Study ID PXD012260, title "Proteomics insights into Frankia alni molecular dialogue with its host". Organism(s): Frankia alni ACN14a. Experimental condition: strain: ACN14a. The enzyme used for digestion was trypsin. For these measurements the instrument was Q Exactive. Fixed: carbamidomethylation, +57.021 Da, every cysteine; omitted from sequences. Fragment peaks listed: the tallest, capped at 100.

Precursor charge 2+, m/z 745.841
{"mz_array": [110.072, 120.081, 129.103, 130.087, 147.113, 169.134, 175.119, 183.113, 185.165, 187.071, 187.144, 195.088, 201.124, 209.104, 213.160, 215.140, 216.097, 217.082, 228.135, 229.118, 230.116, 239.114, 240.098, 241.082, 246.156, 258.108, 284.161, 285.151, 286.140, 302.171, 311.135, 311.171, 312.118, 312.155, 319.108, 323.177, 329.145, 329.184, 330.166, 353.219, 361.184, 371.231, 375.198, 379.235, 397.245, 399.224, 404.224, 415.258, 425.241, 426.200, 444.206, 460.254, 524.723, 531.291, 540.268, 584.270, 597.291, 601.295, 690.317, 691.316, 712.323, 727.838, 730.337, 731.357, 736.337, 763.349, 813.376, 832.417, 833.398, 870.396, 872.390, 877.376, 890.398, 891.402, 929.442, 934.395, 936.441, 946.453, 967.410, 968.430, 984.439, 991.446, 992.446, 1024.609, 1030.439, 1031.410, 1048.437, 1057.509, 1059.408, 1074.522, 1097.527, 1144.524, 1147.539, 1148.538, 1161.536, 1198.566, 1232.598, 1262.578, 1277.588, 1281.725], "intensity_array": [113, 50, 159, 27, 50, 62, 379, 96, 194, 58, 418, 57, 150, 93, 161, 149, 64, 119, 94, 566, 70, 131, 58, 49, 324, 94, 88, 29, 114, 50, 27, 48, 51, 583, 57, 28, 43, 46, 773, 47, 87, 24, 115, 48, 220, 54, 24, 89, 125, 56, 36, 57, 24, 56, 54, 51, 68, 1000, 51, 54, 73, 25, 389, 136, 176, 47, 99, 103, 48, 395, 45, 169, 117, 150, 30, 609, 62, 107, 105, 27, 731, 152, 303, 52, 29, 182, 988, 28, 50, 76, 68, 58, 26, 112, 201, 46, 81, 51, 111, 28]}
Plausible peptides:
  LDTINGM[Oxidation]EPEEAR (very strong, 99%)
Modified residues: oxidation on M7 | Formula: C60H99N17O25S | Calculated mass: 1489.6719 Da | Backbone bonds with an ion: 10 of 12 | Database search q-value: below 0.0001 | Source protein: Transcription termination factor Rho (rho, Q0RD98) | Position in protein: 486-498 | Measured neutral mass: 1489.667 Da
Assignments: 175.119 y1 +R; 246.156 y2 +A; 375.198 y3 +E; 601.295 y5 +PE; 730.337 y6 +E; 877.376 y7 +M[Oxidation]; 934.395 y8 +G; 1048.437 y9 +N; 524.723 y9++; 1262.578 y11 +TI; 229.118 b2 +LD; 330.166 b3 +T; 890.398 b8; 584.270 y5-NH3; 712.323 y6-H2O; 813.376 y7-CH4SO; 870.396 y8-CH4SO; 984.439 y9-CH4SO; 1031.410 y9-NH3; 1097.527 y10-CH4SO; 1198.566 y11-CH4SO; 312.155 b3-H2O; 425.241 b4-H2O; 540.268 b5-NH3; 597.291 b6-NH3; 872.390 b8-H2O; 201.124 a2; 302.171 a3; 187.144 int TI-CO; 215.140 int TI; 217.082 int DT; 228.135 int IN; 311.171 int TIN-H2O; 319.108 int NGM[Oxidation]; 329.184 int TIN; 444.206 int DTIN